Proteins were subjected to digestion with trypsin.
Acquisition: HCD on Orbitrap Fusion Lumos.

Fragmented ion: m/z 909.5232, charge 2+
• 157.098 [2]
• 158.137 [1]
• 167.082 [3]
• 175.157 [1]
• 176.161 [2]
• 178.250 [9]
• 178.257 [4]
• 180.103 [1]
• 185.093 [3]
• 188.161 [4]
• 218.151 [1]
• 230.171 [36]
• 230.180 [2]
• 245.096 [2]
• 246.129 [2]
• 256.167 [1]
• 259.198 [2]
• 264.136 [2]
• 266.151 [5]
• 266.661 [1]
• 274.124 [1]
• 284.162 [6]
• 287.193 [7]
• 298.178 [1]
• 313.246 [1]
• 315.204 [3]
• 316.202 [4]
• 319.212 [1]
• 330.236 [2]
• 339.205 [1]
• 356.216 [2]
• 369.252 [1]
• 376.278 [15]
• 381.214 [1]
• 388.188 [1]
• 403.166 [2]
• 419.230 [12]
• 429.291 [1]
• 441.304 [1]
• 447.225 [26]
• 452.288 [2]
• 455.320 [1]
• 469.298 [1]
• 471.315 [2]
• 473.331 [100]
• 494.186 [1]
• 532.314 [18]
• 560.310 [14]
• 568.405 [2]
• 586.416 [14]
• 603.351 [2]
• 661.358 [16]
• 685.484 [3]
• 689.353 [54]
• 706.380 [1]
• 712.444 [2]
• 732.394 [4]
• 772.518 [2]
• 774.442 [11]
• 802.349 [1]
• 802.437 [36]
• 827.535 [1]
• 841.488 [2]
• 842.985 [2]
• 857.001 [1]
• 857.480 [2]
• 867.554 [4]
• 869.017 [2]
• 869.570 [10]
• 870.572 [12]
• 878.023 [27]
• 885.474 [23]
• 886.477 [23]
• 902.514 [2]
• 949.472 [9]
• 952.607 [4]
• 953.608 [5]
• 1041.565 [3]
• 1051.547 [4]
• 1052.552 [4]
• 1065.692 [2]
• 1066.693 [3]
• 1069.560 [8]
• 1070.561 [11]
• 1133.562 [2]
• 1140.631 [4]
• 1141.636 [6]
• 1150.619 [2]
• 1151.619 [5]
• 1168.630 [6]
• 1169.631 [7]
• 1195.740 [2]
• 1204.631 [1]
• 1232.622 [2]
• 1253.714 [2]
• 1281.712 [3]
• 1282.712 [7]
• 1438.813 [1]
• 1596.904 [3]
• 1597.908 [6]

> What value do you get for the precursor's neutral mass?
1817.032 Da, calculated as (m/z − 1.00728) × 2.

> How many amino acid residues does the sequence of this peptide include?
12 residues.

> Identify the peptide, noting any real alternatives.
(+229.16)-GC(+57.02)IELM(+15.99)PSVLPK(+229.16) (very high, 99%)

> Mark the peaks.
PS-CO internal: 157.098
PS-H2O internal: 167.082
PS internal: 185.093
cleaved tag: 230.171
M(+15.99)P internal: 245.096
C(+57.02)I-CO internal: 246.129
a1: 259.198
PSV-H2O internal: 266.151
C(+57.02)I internal: 274.124
PSV internal: 284.162
b1: 287.193
y1: 376.278
C(+57.02)IE internal: 403.166
a2: 419.230
b2: 447.225
y2-H2O: 455.320
y2: 473.331
a3: 532.314
b3: 560.310
y3-H2O: 568.405
y3: 586.416
a4: 661.358
y4: 685.484
b4: 689.353
y5: 772.518
a5: 774.442
b5: 802.437
y6: 869.570
b6-CH4SO: 885.474
b6-CH4SO isotope: 886.477
b6: 949.472
y7-CH4SO: 952.607
y7-CH4SO isotope: 953.608
y8-CH4SO: 1065.692
y8-CH4SO isotope: 1066.693
b8-CH4SO: 1069.560
b8: 1133.562
b9-CH4SO: 1168.630
b9-CH4SO isotope: 1169.631
a9: 1204.631
b9: 1232.622
b10-CH4SO: 1281.712